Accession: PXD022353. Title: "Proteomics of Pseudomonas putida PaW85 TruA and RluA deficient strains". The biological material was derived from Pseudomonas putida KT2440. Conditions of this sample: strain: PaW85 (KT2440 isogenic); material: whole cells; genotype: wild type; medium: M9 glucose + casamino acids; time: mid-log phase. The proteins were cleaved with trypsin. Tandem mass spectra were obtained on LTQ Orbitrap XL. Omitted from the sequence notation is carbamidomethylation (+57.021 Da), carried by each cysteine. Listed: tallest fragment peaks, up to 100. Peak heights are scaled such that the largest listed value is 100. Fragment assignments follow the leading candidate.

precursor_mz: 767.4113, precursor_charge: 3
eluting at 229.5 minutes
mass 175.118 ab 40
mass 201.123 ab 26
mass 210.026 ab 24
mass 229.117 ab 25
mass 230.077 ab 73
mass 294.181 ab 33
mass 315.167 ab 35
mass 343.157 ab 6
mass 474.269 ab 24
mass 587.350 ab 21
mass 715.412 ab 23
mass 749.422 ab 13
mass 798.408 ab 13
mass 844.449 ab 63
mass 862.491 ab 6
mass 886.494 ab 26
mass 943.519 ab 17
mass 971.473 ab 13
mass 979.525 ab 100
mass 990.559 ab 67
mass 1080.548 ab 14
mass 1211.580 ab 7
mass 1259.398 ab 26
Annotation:
294.181,y2 +FK
749.422,y6
862.491,y7 +I
990.559,y9 +GA
886.494,y16^2+
979.525,y18^2+ +GE
230.077,b3 +GGD
343.157,b4 +L
798.408,b8
1080.548,b11 +PGQ
1211.580,b12 +M
315.167,a4
201.123,DL-CO internal
229.117,DL internal
Match: GGDLGEIRPGQMVGAIDQVIFK
Assignment confidence: probable
Theoretical neutral mass: 2299.1995 Da
Error: +5.5 ppm
Explained intensity: 64%
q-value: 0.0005
From protein: Peptidyl-prolyl cis-trans isomerase C (ppiC-I, Q88IC9)
Organism: Pseudomonas putida